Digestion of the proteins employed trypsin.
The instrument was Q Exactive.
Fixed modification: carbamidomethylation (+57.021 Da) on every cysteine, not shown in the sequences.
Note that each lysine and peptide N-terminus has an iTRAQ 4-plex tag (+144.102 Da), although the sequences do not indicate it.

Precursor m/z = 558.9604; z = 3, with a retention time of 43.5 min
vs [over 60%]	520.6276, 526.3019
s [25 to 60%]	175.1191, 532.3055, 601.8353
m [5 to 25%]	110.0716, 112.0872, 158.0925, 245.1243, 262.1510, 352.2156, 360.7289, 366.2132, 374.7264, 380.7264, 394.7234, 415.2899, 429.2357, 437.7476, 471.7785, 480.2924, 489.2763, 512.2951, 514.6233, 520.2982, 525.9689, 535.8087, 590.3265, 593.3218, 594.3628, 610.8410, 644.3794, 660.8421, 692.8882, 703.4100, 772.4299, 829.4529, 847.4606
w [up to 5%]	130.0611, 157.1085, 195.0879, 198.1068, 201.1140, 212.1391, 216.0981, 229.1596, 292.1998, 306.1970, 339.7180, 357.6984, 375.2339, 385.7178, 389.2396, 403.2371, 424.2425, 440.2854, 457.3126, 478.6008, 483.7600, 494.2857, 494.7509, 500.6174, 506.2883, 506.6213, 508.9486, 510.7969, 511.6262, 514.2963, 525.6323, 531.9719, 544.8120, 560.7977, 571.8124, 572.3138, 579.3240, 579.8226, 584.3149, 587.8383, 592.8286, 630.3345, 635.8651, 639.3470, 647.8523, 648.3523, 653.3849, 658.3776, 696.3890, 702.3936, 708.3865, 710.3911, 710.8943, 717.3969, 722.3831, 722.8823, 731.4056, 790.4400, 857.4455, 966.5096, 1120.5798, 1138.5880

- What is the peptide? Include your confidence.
  RRPGHGS[Phospho]LTNISR (very high, 99%)

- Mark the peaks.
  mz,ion
175.1191,y1
262.1510,y2
375.2339,y3
489.2763,y4
590.3265,y5
703.4100,y6
457.3126,b2
229.1596,b2^2
306.1970,b4^2
374.7264,b5^2
403.2371,b6^2
157.1085,y1-18
158.0925,y1-17
245.1243,y2-17
572.3138,y5-18
772.4299,y7-98
829.4529,y8-98
966.5096,y9-98
483.7600,y9-98^2
1120.5798,y11-98
560.7977,y11-98^2
440.2854,b2-17
594.3628,b4-17
366.2132,b5-17^2
394.7234,b6-17^2
437.7476,b7-98^2
494.2857,b8-98^2
544.8120,b9-98^2
601.8353,b10-98^2
658.3776,b11-98^2
526.3019,precursor-98^3
195.0879,internal GH
216.0981,internal TN
110.0716,imm. H
112.0872,imm. R-17

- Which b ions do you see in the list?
  b2, b4, b5 and b6.

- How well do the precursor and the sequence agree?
  The deviation from the calculated m/z of 558.9605 is -0.2 ppm.

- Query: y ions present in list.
  y1, y2, y3, y4, y5 and y6.